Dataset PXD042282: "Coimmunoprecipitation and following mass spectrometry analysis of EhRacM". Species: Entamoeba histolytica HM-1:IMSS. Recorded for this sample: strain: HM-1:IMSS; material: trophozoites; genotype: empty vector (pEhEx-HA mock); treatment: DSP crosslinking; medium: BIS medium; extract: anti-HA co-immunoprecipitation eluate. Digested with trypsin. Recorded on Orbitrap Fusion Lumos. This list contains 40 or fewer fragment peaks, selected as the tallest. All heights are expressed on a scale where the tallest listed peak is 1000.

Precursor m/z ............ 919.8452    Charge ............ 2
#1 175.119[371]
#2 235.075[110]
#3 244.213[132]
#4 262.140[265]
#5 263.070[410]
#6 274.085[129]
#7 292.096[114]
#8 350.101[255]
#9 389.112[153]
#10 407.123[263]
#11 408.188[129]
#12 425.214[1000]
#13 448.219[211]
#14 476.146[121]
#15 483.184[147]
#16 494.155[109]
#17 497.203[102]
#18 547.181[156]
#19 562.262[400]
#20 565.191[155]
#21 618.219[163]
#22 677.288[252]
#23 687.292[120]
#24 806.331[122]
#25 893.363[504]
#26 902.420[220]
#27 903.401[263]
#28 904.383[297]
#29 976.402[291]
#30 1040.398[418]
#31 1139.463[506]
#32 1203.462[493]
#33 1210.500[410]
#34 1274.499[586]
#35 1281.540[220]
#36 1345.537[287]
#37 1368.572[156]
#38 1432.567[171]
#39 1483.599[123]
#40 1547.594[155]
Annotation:
- 235.075: int SM(+15.99)
- 262.140: y2
- 263.070: int M(+15.99)D
- 274.085: b3-H2O
- 292.096: b3
- 350.101: int SM(+15.99)D
- 389.112: b4-H2O
- 407.123: b4
- 448.219: y3
- 476.146: b5-H2O
- 494.155: b5
- 547.181: b6-H2O
- 562.262: y4
- 565.191: b6
- 618.219: b7-H2O
- 677.288: y5
- 806.331: y6
- 893.363: y7
- 976.402: y8-CH4SO
- 1040.398: y8
- 1139.463: y9-CH4SO
- 1203.462: y9
- 1210.500: y10-CH4SO
- 1274.499: y10
- 1281.540: y11-CH4SO
- 1345.537: y11
- 1368.572: y12-CH4SO
- 1432.567: y12
- 1483.599: y13-CH4SO
- 1547.594: y13
Candidate: GSM(+15.99)DSAAYM(+15.99)SEDNWDK
Reliability: 99%
Alternatives: -
Modifications: oxidation on M3 and oxidation on M9; Chemical formula: C74H107N19O32S2; Share of listed intensity explained: 73%; Precursor neutral mass: 1837.676 Da